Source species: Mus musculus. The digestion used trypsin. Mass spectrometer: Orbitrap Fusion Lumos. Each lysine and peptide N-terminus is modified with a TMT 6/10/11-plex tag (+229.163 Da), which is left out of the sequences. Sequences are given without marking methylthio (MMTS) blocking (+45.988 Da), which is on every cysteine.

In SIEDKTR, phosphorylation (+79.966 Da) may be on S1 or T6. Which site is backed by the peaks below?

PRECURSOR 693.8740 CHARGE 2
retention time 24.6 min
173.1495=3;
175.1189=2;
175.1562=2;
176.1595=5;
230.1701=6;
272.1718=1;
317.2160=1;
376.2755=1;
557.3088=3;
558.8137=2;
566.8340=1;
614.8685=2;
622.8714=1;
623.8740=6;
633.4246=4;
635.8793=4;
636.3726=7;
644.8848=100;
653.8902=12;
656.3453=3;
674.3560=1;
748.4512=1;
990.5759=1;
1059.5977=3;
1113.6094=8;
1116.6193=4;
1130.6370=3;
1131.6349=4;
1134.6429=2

The modification is placed on S1, which gives S(ph)IEDKTR. y3 at 633.4246, y4 at 748.4512 and y6 at 990.5759 can be explained by S1 but not by T6.

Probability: 99%
Peak assignments: parent-98^2 = 644.8848, whole tag = 230.1701, y3 = 633.4246, b4-98 = 656.3453, y1 = 175.1189, y4 = 748.4512, y6 = 990.5759